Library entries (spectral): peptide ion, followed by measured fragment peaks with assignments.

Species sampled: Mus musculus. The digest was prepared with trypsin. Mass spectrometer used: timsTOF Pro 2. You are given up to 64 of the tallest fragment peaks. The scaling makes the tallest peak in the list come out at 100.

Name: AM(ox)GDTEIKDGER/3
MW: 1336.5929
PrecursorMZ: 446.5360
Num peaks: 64
209.075 14
226.600 10
230.107 14
260.114 18
274.098 14
276.101 13 b3
282.641 12
288.204 48
294.167 17
309.071 10
345.168 11
358.630 18
359.659 14
360.113 13
361.179 62 y3
362.172 15
385.132 18
385.151 17
387.162 12
391.193 13
394.207 10
418.175 14
421.133 19
422.226 14
423.168 10
424.708 12
426.263 10
441.172 10
444.714 21
463.177 10
476.208 100 y4
480.201 20
486.231 11
489.190 20
496.172 10
500.725 11
504.243 14
512.293 36
522.220 15
532.241 12
544.266 14
551.264 12 y10-H2O++
557.216 18 b6-CH4SO
558.198 11
584.339 11
585.321 12
587.250 11
587.265 19
592.202 10
604.304 83 y5
608.780 10
609.245 32
625.285 16
634.352 12
656.318 12
664.280 10
692.289 10
717.381 26 y6
760.358 13
797.348 10
846.421 11
846.438 12 y7
1060.475 10
1119.510 11 y10
Reliability: almost certain